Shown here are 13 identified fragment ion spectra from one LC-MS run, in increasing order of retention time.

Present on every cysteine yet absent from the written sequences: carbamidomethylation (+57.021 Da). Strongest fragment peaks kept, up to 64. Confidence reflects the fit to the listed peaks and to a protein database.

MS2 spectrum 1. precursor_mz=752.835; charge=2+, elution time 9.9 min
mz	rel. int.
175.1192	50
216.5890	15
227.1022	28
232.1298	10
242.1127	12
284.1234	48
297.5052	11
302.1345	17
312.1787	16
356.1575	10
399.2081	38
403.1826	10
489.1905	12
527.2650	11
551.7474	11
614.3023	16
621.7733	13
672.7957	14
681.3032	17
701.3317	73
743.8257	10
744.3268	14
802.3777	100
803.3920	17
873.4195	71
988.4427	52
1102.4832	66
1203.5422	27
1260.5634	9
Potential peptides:
1. (ac)-TTGTNDATSSQSHR	99%
Ions assigned: y1 175.1192; y2 312.1787; y3 399.2081; y4 527.2650; y5 614.3023; y6 701.3317; y7 802.3777; y8 873.4195; y9 988.4427; y10 1102.4832; y10^2 551.7474; y11 1203.5422; y12 1260.5634; y13^2 681.3032; b3 302.1345; b4 403.1826; y12-H2O^2 621.7733; y13-NH3^2 672.7957; b2-H2O 227.1022; b3-H2O 284.1234; p-H2O^2 743.8257; p-NH3^2 744.3268

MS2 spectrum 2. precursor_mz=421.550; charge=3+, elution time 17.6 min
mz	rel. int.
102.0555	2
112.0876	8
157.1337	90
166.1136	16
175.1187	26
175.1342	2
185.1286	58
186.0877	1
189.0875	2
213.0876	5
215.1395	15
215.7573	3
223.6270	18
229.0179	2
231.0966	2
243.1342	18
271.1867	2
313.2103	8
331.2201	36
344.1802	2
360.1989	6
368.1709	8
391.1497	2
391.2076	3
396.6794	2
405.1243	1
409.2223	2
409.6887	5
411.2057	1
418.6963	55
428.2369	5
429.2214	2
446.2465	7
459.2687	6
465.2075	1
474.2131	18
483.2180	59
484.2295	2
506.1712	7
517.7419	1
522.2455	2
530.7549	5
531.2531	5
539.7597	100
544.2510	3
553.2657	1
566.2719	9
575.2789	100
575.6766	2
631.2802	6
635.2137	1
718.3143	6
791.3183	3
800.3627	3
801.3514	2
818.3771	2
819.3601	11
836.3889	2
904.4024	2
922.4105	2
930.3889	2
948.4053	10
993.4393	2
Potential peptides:
1. IAIETSSDDRR	99%
Ions assigned: y1 175.1187; y2 331.2201; y2^2 166.1136; y3 446.2465; y3^2 223.6270; y6^2 368.1709; y7 836.3889; y7^2 418.6963; y8^2 483.2180; y9^2 539.7597; y10^2 575.2789; b2 185.1286; y2-H2O 313.2103; y3-H2O 428.2369; y3-NH3 429.2214; y4-NH3 544.2510; y5-NH3 631.2802; y6-NH3 718.3143; y7-H2O 818.3771; y7-NH3 819.3601; y7-H2O^2 409.6887; y8-NH3 948.4053; y8-H2O^2 474.2131; y9-H2O^2 530.7549; y10-H2O^2 566.2719; a2 157.1337; int TS 189.0875; int ET-H2O 213.0876; int IE-CO 215.1395; int ET 231.0966; int IE 243.1342; int IET 344.1802; int SSDD 405.1243; imm(E) 102.0555; imm(R-NH3) 112.0876; y9-H2O^2 iso1 531.2531

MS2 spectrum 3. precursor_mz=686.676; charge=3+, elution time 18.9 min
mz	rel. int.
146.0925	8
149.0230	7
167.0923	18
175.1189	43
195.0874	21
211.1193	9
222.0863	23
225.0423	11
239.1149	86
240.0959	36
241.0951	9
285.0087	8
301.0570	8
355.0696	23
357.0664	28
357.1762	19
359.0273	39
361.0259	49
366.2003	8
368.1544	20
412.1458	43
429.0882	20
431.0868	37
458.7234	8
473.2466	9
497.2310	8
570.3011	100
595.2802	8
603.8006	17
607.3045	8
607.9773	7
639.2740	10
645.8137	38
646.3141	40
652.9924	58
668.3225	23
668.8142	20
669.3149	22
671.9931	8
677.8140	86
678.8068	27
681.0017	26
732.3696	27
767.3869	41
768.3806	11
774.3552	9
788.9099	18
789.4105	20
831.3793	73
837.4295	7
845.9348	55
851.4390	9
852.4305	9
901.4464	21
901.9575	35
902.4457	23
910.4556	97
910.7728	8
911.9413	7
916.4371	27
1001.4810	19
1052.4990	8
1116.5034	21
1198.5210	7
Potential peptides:
1. THENLKEAFAGESQANRR	90%
Ions assigned: y1 175.1189; y6^2 366.2003; y11^2 603.8006; y12^2 668.3225; y13^2 732.3696; y14^2 788.9099; y15^2 845.9348; y16^2 910.4556; y16^3 607.3045; y17^3 652.9924; b2 239.1149; b3 368.1544; b5 595.2802; b7 852.4305; y15-NH3^2 837.4295; y16-H2O^2 901.4464; b9-H2O 1052.4990; a2 211.1193; p-NH3^3 681.0017; int ENL 357.1762; y14^2 iso1 789.4105

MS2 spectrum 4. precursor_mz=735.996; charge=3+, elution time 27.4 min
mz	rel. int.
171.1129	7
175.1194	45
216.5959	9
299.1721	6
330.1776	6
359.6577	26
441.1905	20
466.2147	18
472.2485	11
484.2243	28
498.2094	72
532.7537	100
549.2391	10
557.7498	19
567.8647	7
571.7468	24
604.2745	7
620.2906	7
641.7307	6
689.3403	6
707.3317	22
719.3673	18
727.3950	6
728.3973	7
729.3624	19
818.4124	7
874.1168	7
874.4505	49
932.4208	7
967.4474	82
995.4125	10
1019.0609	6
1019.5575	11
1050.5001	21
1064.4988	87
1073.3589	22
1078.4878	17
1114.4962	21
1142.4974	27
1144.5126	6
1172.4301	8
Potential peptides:
1. RYM(ox)HNYNFPPYSTGETGR	99%
Ions assigned: y1 175.1194; y6 620.2906; y7 707.3317; y9 967.4474; y9^2 484.2243; y10 1064.4988; y10^2 532.7537; b4 604.2745; b5^2 359.6577; b6^2 441.1905; b7 995.4125; b7^2 498.2094; b8 1142.4974; b8^2 571.7468; b8-CH4SO 1078.4878

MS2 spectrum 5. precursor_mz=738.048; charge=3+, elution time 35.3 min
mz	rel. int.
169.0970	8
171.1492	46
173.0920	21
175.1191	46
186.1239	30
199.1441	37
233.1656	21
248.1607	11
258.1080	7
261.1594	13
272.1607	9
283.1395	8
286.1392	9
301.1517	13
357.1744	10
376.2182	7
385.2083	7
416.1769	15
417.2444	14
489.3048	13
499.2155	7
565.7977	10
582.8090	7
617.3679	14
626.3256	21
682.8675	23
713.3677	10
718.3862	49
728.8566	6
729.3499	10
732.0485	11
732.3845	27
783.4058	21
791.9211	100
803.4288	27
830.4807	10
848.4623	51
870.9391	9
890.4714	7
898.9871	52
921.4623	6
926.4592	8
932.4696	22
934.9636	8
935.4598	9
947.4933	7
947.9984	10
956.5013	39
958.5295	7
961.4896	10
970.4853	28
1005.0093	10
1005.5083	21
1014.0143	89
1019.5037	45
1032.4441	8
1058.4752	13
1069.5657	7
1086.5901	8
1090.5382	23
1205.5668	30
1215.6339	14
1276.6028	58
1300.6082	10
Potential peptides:
1. GKDDTLFALSAGHVQFGHRR	99%
Ions assigned: y1 175.1191; y10^2 582.8090; y11^2 626.3256; y12^2 682.8675; y13^2 718.3862; y14^2 791.9211; y15^2 848.4623; y16^2 898.9871; y17^2 956.5013; y18^2 1014.0143; b2 186.1239; b3 301.1517; b4 416.1769; b9 961.4896; y6-NH3 783.4058; y16-NH3^2 890.4714; y17-H2O^2 947.4933; y18-H2O^2 1005.0093; y18-NH3^2 1005.5083; b2-NH3 169.0970; b3-H2O 283.1395; b5-H2O 499.2155; p-H2O^3 732.0485; int LF-CO 233.1656; int LF 261.1594; int ALS 272.1607; y17-H2O^2 iso1 947.9984
Further peaks fit a co-eluting peptide: VVADASEADTELVR (2+), giving b2 199.1441; b4 385.2083; y6 732.3845; y7 803.4288; y8 932.4696; y9 1019.5037; y10 1090.5382; y11 1205.5668; y12 1276.6028

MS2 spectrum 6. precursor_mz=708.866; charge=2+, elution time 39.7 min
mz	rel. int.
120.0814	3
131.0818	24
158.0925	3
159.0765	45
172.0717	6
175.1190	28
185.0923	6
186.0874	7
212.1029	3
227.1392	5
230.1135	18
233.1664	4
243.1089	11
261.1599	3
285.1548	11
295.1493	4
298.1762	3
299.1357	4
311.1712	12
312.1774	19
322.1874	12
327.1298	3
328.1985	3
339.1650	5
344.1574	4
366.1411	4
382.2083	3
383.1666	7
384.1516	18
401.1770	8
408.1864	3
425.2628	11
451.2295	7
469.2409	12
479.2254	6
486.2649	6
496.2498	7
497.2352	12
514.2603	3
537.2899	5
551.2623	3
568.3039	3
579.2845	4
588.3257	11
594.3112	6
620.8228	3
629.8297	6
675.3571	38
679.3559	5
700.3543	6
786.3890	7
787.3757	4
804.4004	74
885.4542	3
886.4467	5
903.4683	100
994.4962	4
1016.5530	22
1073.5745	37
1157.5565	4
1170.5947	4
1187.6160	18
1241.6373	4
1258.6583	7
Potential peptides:
1. SAANGLVESYLHR	99%
Ions assigned: y1 175.1190; y2 312.1774; y3 425.2628; y4 588.3257; y5 675.3571; y6 804.4004; y7 903.4683; y8 1016.5530; y9 1073.5745; y9^2 537.2899; y10 1187.6160; y10^2 594.3112; y11 1258.6583; y11^2 629.8297; b2 159.0765; b3 230.1135; b4 344.1574; b5 401.1770; b6 514.2603; y1-NH3 158.0925; y2-NH3 295.1493; y6-H2O 786.3890; y6-NH3 787.3757; y7-H2O 885.4542; y7-NH3 886.4467; y10-NH3 1170.5947; y11-NH3 1241.6373; y11-H2O^2 620.8228; b3-H2O 212.1029; b4-NH3 327.1298; b5-H2O 383.1666; b5-NH3 384.1516; b6-H2O 496.2498; b6-NH3 497.2352; a2 131.0818; a6 486.2649; p-NH3^2 700.3543; int NG 172.0717; int AN 186.0874; int ANG 243.1089; int NGL 285.1548

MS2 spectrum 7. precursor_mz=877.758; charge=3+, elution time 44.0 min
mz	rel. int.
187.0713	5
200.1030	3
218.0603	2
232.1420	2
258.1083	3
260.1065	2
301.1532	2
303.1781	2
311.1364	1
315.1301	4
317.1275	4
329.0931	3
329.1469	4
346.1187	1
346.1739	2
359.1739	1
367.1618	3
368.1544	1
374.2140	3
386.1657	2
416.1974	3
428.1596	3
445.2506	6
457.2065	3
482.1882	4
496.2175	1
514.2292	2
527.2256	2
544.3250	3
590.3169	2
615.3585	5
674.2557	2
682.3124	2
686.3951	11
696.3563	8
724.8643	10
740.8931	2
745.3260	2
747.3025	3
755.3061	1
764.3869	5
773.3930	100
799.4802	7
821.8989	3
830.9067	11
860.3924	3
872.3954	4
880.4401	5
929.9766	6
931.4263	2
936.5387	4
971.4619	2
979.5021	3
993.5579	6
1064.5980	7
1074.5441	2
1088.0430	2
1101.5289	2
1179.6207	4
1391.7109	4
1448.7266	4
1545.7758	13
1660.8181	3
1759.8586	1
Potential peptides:
1. AAGEQGCVVVDPGPDDAGHLAAVAAAGR	99%
Ions assigned: y2 232.1420; y3 303.1781; y4 374.2140; y5 445.2506; y6 544.3250; y7 615.3585; y8 686.3951; y9 799.4802; y10 936.5387; y11 993.5579; y12 1064.5980; y13 1179.6207; y13^2 590.3169; y15 1391.7109; y15^2 696.3563; y16 1448.7266; y16^2 724.8643; y17 1545.7758; y17^2 773.3930; y18 1660.8181; y18^2 830.9067; y19 1759.8586; y19^2 880.4401; y20^2 929.9766; y21^2 979.5021; y23^2 1088.0430; b3 200.1030; b4 329.1469; b5 457.2065; b6 514.2292; b7 674.2557; b9 872.3954; b10 971.4619; y17-H2O^2 764.3869; y18-H2O^2 821.8989; b4-H2O 311.1364; b6-H2O 496.2175; b8-H2O 755.3061; a4 301.1532; int GE 187.0713; int GC 218.0603; int EQ 258.1083; int CV 260.1065; int GEQ 315.1301; int GCV 317.1275; int QGC 346.1187; int CVV 359.1739; int DPGP 367.1618; int AGEQ 386.1657; int GCVV 416.1974; int PGPDD 482.1882

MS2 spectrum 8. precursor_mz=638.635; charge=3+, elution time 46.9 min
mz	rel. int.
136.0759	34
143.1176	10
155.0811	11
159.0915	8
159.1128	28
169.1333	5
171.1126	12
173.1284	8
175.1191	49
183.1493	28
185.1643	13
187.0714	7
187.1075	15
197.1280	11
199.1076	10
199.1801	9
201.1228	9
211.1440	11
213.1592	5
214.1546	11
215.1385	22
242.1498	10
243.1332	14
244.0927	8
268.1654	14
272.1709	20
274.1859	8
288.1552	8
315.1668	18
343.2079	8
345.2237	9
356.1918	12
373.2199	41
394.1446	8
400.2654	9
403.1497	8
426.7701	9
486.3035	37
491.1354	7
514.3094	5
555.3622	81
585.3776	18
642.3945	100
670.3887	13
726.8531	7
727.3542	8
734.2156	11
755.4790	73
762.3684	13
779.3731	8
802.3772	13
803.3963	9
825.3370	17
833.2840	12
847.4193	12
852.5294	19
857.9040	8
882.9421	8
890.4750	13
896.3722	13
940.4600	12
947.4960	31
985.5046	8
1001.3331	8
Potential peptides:
1. GPSQADGPDAAGGYDPLGIR	90%
Ions assigned: y1 175.1191; y3 345.2237; y5 555.3622; y6 670.3887; y8 890.4750; y9 947.4960; b2 155.0811; b9 825.3370; b10 896.3722; int ADG 244.0927; int PLG 268.1654; imm(Y) 136.0759

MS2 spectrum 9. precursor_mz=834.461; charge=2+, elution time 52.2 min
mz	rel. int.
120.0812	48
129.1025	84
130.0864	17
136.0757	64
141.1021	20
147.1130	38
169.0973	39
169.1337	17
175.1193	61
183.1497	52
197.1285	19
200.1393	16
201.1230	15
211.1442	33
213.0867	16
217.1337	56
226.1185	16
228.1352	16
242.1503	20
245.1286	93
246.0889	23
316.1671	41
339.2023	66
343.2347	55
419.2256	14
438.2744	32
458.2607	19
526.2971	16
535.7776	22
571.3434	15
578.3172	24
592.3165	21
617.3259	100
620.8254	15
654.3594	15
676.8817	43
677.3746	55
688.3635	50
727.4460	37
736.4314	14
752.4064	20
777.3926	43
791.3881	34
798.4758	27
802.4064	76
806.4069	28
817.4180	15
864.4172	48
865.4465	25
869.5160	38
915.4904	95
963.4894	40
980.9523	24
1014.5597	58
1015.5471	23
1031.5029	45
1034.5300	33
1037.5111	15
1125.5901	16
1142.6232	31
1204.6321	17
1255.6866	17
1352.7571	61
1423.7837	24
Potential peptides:
1. FPAPLQVINAPTGSGAK	99%
Ions assigned: y1 147.1130; y5 419.2256; y7 617.3259; y8 688.3635; y9 802.4064; y10 915.4904; y11 1014.5597; y12 1142.6232; y14 1352.7571; y14^2 676.8817; y15 1423.7837; b2 245.1286; b3 316.1671; b6 654.3594; y1-H2O 129.1025; y1-NH3 130.0864; y2-H2O 200.1393; y2-NH3 201.1230; y12-NH3 1125.5901; y16-NH3^2 752.4064; a2 217.1337; int PA-CO 141.1021; int PA 169.0973; int PL-CO 183.1497; int PL 211.1442; int QV 228.1352; int LQ 242.1503; int PLQ 339.2023; int PLQV 438.2744; imm(F) 120.0812

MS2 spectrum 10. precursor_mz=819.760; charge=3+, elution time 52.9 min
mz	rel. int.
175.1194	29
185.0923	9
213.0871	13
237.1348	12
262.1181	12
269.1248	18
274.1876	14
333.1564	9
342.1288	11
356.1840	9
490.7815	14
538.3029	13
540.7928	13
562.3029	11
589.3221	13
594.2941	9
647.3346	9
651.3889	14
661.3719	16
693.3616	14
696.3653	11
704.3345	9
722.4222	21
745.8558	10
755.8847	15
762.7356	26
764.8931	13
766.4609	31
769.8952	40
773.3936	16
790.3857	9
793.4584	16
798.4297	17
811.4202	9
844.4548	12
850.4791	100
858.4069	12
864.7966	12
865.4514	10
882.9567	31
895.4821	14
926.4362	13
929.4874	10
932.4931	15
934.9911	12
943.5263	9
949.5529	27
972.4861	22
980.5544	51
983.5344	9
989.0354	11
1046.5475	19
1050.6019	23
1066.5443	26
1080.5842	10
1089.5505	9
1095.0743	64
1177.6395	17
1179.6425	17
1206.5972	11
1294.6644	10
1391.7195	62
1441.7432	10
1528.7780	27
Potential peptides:
1. GGGPPDLVHVHPDETVGAAISYLR	99%
Ions assigned: y1 175.1194; y4 538.3029; y5 651.3889; y6 722.4222; y7 793.4584; y8 850.4791; y9 949.5529; y10 1050.6019; y11 1179.6425; y12 1294.6644; y13 1391.7195; y13^2 696.3653; y14 1528.7780; y14^2 764.8931; y16^2 882.9567; y17^2 932.4931; y18^2 989.0354; y19^2 1046.5475; y20^2 1095.0743; y21^3 762.7356; b4 269.1248; b7 594.2941; b8 693.3616; b10 929.4874; b11 1066.5443; b14^2 704.3345; y14-H2O^2 755.8847; b15-H2O^2 745.8558; int PD-CO 185.0923; int PD 213.0871; int VH 237.1348; int PDE 342.1288; int PDLVH 562.3029; int PDLVHV 661.3719

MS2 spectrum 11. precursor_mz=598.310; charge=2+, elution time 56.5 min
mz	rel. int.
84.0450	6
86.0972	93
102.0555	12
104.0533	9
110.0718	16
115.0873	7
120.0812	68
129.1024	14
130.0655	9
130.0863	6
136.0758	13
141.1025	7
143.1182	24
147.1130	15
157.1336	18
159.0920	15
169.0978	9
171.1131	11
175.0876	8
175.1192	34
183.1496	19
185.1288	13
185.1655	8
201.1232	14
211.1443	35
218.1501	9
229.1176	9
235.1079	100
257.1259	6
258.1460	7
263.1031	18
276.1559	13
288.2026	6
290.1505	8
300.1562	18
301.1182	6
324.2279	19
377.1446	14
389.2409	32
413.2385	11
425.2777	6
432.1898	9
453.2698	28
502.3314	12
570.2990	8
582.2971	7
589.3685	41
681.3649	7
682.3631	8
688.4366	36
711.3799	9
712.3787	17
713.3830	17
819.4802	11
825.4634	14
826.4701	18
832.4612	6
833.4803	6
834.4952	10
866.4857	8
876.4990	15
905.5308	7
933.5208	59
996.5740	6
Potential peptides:
1. DFGGMVSLTLR	99%
Ions assigned: y1 175.1192; y2 288.2026; y4 502.3314; y5 589.3685; y6 688.4366; y7 819.4802; y8 876.4990; y9 933.5208; b2 263.1031; b4 377.1446; a2 235.1079; int SL 201.1232; imm(L/I) 86.0972; imm(M) 104.0533; imm(F) 120.0812

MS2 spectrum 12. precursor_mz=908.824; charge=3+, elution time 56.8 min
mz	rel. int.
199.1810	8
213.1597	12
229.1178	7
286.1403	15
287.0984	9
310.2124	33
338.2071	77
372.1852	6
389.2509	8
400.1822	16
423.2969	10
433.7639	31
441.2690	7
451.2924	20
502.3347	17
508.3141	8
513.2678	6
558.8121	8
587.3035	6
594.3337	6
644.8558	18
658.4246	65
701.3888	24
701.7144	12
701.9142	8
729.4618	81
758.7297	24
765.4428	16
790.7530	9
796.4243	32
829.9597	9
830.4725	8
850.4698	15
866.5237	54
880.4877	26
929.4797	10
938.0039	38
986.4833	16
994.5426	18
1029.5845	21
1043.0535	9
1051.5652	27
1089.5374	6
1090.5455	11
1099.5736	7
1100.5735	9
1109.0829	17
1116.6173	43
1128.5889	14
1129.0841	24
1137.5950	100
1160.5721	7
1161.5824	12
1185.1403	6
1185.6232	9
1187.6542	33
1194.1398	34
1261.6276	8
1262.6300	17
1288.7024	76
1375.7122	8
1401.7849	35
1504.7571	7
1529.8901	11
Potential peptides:
1. (pyro)-QLILGDNLDTEKITASYHAGVLTLR	99%
Ions assigned: y3 389.2509; y4 502.3347; y6 658.4246; y7 729.4618; y8 866.5237; y8^2 433.7639; y9 1029.5845; y10 1116.6173; y10^2 558.8121; y11 1187.6542; y11^2 594.3337; y12 1288.7024; y12^2 644.8558; y13 1401.7849; y13^2 701.3888; y14 1529.8901; y14^2 765.4428; y15^2 829.9597; y16^2 880.4877; y17^2 938.0039; y18^2 994.5426; y19^2 1051.5652; y20^2 1109.0829; y21^2 1137.5950; y22^2 1194.1398; y22^3 796.4243; b3 338.2071; b4 451.2924; b5 508.3141; b8 850.4698; y17-NH3^2 929.4797; y19-NH3^2 1043.0535; y20-NH3^2 1100.5735; y21-H2O^2 1128.5889; y21-NH3^2 1129.0841; y22-NH3^2 1185.6232; a3 310.2124; a4 423.2969; int VL 213.1597; int LD 229.1178; int LGD 286.1403; int GDN 287.0984; int LGDN 400.1822

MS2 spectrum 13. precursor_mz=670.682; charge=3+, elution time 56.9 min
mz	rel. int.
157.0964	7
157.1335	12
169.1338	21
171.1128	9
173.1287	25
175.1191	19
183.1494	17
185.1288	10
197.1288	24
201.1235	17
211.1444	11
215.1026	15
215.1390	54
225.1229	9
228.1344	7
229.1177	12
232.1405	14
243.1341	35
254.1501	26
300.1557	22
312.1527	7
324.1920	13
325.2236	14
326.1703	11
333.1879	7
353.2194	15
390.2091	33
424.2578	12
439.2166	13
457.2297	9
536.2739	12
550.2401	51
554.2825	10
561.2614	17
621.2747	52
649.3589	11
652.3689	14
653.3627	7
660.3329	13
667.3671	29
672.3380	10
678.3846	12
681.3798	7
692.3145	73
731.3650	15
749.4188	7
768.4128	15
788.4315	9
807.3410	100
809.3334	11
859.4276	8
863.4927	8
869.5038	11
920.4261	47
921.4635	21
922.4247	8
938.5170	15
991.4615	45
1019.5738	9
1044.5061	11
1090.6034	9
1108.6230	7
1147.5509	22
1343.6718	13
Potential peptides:
1. EIVDPLPVGVALDAACGTGR	99%
Ions assigned: y1 175.1191; y2 232.1405; y3 333.1879; y4 390.2091; y5 550.2401; y6 621.2747; y7 692.3145; y8 807.3410; y9 920.4261; y10 991.4615; y12 1147.5509; y14 1343.6718; y14^2 672.3380; b2 243.1341; b4 457.2297; b5 554.2825; b6 667.3671; b8 863.4927; b10 1019.5738; b2-H2O 225.1229; b3-H2O 324.1920; b4-H2O 439.2166; b5-H2O 536.2739; b6-H2O 649.3589; a2 215.1390; int VG 157.0964; int AL-CO 157.1335; int PV-CO 169.1338; int VA 171.1128; int PL-CO 183.1494; int AL 185.1288; int PV 197.1288; int PL 211.1444; int VD 215.1026; int GVA 228.1344; int LD 229.1177; int PVG 254.1501; int ALD 300.1557; int VDP 312.1527; int DPL 326.1703; int PVGV 353.2194; int PVGVA 424.2578
Further peaks fit a co-eluting peptide: TVSPQLYIAVGISGAIQHR (3+), giving b2 201.1235; y6 681.3798; y7 768.4128; y9 938.5170; y11 1108.6230

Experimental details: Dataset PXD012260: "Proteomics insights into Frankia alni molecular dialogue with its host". The specimen is from Frankia alni ACN14a. The sample: strain: ACN14a. The protein sample was treated with trypsin for digestion. The instrument was Q Exactive.